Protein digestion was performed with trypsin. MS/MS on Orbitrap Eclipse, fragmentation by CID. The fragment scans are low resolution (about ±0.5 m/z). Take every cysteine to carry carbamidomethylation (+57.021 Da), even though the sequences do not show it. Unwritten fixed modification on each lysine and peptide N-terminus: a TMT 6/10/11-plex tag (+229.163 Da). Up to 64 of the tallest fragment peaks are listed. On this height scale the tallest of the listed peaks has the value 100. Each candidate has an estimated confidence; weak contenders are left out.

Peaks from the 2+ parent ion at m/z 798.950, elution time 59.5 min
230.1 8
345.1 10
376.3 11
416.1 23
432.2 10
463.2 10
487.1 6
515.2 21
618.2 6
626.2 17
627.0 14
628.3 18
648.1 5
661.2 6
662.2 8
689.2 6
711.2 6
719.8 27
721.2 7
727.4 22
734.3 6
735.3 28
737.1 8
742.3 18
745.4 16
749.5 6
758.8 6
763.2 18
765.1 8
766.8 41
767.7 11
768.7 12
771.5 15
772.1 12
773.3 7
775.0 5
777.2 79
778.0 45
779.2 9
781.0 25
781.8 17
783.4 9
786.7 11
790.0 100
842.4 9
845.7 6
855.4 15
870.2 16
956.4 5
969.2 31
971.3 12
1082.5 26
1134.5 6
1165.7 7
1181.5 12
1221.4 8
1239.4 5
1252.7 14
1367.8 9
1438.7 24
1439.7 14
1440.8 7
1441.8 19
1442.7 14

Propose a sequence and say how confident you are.
GEVINGATYSK (prob. 99%)

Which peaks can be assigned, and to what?
y1 376.3, b2 416.1, y2 463.2, a3 487.1, b3 515.2, y3 626.2, b4 628.3, y4 727.4, b5 742.3, precursor-H2O 2+ 790.0, a7 842.4, y6 855.4, b7 870.2, y7 969.2, b8 971.3, y8 1082.5, b9 1134.5, y9 1181.5, b10 1221.4

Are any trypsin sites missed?
Zero.

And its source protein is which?
Kin of IRRE-like protein 3 (Kirrel3, Q8BR86), residues 187 to 197.